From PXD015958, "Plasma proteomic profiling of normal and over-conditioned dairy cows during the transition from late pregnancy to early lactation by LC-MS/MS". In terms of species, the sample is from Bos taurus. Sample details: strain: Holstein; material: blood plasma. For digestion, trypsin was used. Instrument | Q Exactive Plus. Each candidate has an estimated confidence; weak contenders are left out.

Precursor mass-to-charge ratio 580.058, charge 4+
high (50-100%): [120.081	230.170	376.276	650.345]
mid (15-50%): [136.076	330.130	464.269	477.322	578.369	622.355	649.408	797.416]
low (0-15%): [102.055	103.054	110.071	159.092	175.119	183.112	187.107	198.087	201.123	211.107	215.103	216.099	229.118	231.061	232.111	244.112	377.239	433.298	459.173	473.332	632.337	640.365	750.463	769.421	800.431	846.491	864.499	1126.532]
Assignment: (+229.16)-FSWFVDDVEVNTATTK(+229.16), 0.99
Modifications: a TMT 6/10/11-plex tag on the N-terminus and a TMT 6/10/11-plex tag on K16
Elemental formula: C101[13C]8H163N21[15N]2O32
Explained intensity: 84%
Protein: Ig-like domain-containing protein (A0A3Q1M3L6)
Location: 181-196
Neutral mass: 2316.203 Da
Peak labels: 102.055 (Imm-E) | 120.081 (Imm-F) | 159.092 (Imm-W) | 187.107 (int VD-CO) | 198.087 (int NT-H2O) | 201.123 (int VE-CO) | 211.107 (int VE-H2O) | 215.103 (int VD) | 216.099 (int NT) | 229.118 (int VE) | 230.170 (intact tag) | 231.061 (int DD) | 330.130 (int VDD) | 376.276 (y_1) | 377.239 (b_1) | 459.173 (int DDVE) | 464.269 (b_2) | 477.322 (y_2) | 578.369 (y_3) | 622.355 (a_3) | 632.337 (b_3-H2O) | 649.408 (y_4) | 650.345 (b_3) | 769.421 (a_4) | 797.416 (b_4) | 846.491 (y_6-H2O) | 864.499 (y_6) | 1126.532 (b_7)